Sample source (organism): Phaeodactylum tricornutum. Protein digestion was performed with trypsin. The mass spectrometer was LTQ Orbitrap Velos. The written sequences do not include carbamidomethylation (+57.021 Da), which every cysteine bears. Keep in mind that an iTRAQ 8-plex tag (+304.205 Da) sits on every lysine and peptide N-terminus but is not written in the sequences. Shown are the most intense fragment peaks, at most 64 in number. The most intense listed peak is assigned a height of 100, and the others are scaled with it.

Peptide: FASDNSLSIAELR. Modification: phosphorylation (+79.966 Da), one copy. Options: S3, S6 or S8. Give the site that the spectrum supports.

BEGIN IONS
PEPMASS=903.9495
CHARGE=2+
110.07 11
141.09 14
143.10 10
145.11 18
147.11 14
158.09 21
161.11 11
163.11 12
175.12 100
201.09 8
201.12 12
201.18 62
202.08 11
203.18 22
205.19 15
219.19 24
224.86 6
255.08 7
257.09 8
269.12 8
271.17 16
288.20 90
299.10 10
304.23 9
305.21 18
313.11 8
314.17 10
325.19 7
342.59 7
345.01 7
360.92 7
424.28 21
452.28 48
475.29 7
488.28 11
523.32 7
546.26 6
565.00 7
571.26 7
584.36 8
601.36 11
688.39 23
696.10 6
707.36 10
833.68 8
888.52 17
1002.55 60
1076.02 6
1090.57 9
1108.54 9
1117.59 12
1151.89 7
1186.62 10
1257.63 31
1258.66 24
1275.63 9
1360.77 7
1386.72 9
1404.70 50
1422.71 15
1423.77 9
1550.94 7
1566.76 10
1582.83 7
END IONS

The signal assigned to y8 at 888.52, y9 at 1002.55 and y10 at 1117.59 is compatible with S3 and not with S6. The fragment evidence, y6 at 688.39, y8 at 888.52 and y9 at 1002.55, agrees with S3 but not with S8. The modified residue is S3: FAS[+79.9663]DNSLSIAELR.

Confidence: 99%
Fragment annotation: 175.12 is y1, 288.20 is y2, 488.28 is y4, 601.36 is y5, 688.39 is y6, 888.52 is y8, 1002.55 is y9, 1117.59 is y10, 452.28 is b1, 523.32 is b2, 158.09 is y1-NH3, 271.17 is y2-NH3, 1186.62 is y11-H3PO4, 1257.63 is y12-H3PO4, 707.36 is b4-H3PO4, 1108.54 is b8-H3PO4, 424.28 is a1, 201.09 is int AE, 201.12 is int SL, 202.08 is int NS, 314.17 is int IAE